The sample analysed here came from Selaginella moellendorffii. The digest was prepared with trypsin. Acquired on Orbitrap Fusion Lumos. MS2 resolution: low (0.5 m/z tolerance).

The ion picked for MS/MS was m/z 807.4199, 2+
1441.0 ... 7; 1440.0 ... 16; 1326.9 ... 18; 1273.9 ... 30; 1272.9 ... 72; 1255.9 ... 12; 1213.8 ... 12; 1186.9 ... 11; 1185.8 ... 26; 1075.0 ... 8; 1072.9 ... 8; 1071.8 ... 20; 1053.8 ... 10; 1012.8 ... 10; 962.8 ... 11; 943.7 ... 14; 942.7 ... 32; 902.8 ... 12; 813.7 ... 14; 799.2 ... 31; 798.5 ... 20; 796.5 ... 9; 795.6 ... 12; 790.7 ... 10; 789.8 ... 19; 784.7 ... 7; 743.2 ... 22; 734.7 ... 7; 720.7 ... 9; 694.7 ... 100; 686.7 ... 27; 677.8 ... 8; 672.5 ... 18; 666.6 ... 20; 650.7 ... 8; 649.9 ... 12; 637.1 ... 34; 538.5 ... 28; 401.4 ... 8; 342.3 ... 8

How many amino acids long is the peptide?
A total of 13 residues.

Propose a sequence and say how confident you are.
(+42.01)-SLVSNEEFQHILR (prob. 99%)

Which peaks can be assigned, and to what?
y4+	538.5
y5+	666.6
y6+	813.7
y7+	942.7
y8+	1071.8
y9+	1185.8
y10+	1272.9
y10++	637.1
y11++	686.7
y12++	743.2
b3+	342.3
b6+	672.5
b10+	1213.8
b11+	1326.9
b12+	1440.0
b12++	720.7
y6-H2O+	795.6
y8-H2O+	1053.8
y10-NH3+	1255.9
b7-NH3+	784.7
parent-H2O++	798.5
y7+ M+1	943.7
y8+ M+1	1072.9
y9+ M+1	1186.9
y10+ M+1	1273.9
b12+ M+1	1441.0

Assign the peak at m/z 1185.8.
The peak at m/z 1185.8 belongs to y9+, i.e. the last 9 residues (NEEFQHILR), charge 1+.

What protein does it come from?
Ribosomal protein S18 (SELMODRAFT_267619, D8RPT9), residues 2 to 14 (other genes whose proteins hold it: 1).

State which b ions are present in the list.
b3, b6, b10, b11 and b12.